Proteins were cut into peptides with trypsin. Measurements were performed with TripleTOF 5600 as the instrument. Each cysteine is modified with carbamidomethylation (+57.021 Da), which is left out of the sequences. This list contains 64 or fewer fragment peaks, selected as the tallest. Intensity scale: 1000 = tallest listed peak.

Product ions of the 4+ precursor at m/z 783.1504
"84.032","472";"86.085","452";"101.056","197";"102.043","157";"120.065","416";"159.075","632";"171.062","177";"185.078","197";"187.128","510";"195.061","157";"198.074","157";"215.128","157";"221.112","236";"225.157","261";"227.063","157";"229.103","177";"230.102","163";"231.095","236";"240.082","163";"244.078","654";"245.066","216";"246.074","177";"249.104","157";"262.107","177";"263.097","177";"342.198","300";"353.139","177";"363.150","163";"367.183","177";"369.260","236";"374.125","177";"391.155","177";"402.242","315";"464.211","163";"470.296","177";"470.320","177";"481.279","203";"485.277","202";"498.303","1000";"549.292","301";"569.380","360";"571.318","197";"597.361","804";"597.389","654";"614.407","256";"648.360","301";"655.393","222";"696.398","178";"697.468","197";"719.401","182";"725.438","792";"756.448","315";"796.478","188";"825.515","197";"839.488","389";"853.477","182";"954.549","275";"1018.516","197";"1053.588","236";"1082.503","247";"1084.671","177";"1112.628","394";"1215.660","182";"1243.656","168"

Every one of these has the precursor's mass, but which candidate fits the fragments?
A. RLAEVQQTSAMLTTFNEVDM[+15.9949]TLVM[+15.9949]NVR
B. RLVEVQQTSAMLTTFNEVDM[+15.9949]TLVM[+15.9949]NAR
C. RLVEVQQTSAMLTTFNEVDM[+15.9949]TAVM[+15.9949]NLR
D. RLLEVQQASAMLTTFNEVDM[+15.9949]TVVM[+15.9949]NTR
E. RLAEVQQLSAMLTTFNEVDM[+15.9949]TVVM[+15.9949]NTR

Answer C: RLVEVQQTSAMLTTFNEVDM[+15.9949]TAVM[+15.9949]NLR. The counts of b and y ions that match are 0 for A, 10 for B, 13 for C, 0 for D and 0 for E.

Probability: 99%
Assigned peaks: 369.260: b(3); 402.242: y(3); 481.279: b(4)-NH3; 498.303: b(4); 549.292: y(4); 569.380: a(5); 597.361: b(5); 648.360: y(5); 655.393: y(6)-CH4SO; 719.401: y(6); 725.438: b(6); 756.448: y(7)-CH4SO; 853.477: b(7); 954.549: b(8); 1082.503: y(9); 1112.628: b(10); 1215.660: a(11); 1243.656: b(11)